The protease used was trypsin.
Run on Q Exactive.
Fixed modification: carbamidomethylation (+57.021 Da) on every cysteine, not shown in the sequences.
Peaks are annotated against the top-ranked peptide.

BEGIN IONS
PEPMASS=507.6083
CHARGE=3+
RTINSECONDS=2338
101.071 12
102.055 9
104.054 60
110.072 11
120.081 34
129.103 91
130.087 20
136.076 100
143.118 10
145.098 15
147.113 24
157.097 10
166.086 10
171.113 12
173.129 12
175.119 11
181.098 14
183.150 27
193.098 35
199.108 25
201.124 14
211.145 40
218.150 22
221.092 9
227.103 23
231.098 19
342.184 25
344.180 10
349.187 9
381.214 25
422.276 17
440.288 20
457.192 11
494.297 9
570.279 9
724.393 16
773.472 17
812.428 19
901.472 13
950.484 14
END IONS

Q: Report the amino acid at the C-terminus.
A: Lysine, written K.

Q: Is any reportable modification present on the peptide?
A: No reportable modification.

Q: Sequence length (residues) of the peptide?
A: 13 amino acid residues.

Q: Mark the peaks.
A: 136.076 immonium Y | 129.103 y1-H2O | 104.054 immonium M | 381.214 y3 | 342.184 PIM internal | 147.113 y1 | 218.150 y2 | 440.288 b4 | 130.087 y1-NH3 | 422.276 b4-H2O | 724.393 y6 | 950.484 y8 | 201.124 y2-NH3 | 457.192 PETE internal | 344.180 TEI internal | 494.297 y4 | 570.279 PETEI internal | 102.055 immonium E

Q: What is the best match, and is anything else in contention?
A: KTPIMPETEIYAK (confidence 99%)